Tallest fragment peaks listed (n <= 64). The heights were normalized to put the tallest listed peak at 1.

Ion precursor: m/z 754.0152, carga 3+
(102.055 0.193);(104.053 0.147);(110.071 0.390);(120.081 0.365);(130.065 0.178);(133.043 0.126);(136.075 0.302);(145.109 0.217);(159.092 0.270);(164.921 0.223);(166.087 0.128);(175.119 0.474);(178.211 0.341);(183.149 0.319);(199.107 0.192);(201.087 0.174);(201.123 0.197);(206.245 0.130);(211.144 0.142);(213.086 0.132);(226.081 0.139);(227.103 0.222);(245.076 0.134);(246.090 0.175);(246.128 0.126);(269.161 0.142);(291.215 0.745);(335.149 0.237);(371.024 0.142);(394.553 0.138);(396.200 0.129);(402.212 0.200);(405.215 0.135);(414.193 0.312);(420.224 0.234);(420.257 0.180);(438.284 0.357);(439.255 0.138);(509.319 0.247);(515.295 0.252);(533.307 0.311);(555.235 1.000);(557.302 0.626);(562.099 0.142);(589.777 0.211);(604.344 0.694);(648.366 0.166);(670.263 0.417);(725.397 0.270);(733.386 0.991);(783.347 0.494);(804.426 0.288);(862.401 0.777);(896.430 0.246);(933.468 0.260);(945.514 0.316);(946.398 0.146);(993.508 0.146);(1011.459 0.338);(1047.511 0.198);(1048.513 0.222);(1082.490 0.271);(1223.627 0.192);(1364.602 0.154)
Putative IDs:
1. [iTRAQ4plex]-TSSLAEAENMADLIDGYC[Carbamidomethyl]R: 99%
Modified residues: an iTRAQ 4-plex tag on the N-terminus and carbamidomethylation on C18
Molecular formula: C90[13C]3H150N25[15N]O35S2
Monoisotopic mass: 2259.0269 Da
Error: -1.4 ppm
Matched intensity: 48%
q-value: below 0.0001
Observed mass: 2259.024 Da
Identified fragments:
m/z 555.235: y4
m/z 733.386: b6
m/z 604.344: b5
m/z 783.347: y6
m/z 175.119: y1
m/z 670.263: y5
m/z 1011.459: y8
m/z 533.307: b4
m/z 136.075: imm Y
m/z 804.426: b7
m/z 1082.490: y9
m/z 933.468: b8
m/z 515.295: b4-H2O
m/z 896.430: y7
m/z 335.149: y2
m/z 420.224: b3
m/z 1048.513: b9 13C
m/z 145.109: intact tag
m/z 402.212: b3-H2O
m/z 1047.511: b9
m/z 201.123: internal-SL
m/z 102.055: imm E
m/z 246.090: internal-NM
m/z 201.087: internal-AE
m/z 104.053: imm M
m/z 133.043: imm C(cam)

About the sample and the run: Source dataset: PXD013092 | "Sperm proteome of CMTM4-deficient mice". Species: Mus musculus. Conditions of this sample: material: sperm; itraq mix: Cmtm4 knockout and wild type. The enzyme used for digestion was trypsin. Instrument: Q Exactive.